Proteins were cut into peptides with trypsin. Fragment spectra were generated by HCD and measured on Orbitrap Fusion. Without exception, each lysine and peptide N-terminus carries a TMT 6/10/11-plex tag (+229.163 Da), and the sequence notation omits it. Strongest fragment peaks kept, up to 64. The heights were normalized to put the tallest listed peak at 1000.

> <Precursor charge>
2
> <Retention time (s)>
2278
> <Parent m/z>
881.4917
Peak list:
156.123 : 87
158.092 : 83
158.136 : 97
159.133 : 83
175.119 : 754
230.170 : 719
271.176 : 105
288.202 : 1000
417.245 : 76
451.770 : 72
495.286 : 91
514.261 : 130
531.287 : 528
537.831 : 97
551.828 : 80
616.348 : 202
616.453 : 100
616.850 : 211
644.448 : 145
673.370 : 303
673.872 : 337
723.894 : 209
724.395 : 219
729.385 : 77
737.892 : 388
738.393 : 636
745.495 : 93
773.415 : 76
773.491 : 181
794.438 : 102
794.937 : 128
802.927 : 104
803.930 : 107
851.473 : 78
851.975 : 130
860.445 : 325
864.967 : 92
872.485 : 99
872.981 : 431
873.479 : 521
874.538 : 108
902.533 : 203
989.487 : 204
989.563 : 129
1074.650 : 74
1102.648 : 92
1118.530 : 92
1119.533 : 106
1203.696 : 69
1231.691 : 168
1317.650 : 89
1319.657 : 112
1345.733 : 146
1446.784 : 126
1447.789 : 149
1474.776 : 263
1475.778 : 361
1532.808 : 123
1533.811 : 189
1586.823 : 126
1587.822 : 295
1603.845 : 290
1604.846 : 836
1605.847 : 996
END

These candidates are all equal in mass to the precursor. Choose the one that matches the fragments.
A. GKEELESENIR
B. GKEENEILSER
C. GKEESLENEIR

Which one? C, GKEESLENEIR. Tally of matched b and y ions: 16 for A, 10 for B and 24 for C.

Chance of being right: 99%
Peaks accounted for:
158.092 y1-NH3
175.119 y1
230.170 tag ion
271.176 y2-NH3
288.202 y2
417.245 y3
495.286 b5++
514.261 y4-NH3
531.287 y4
551.828 b6++
616.348 b7++
616.453 a2
616.850 b7++ isotope
644.448 b2
673.370 b8++
673.872 b8++ isotope
729.385 b9-NH3++
737.892 b9++
738.393 y10++
745.495 a3
773.415 y6
773.491 b3
794.438 b10++
794.937 b10++ isotope
860.445 y7
872.485 precursor-H2O++
872.981 precursor-NH3++
873.479 precursor-NH3++ isotope
874.538 a4
902.533 b4
989.487 y8
989.563 b5
1074.650 a6
1102.648 b6
1118.530 y9
1119.533 y9 isotope
1203.696 a7
1231.691 b7
1345.733 b8
1446.784 a9
1447.789 a9 isotope
1474.776 b9
1475.778 y10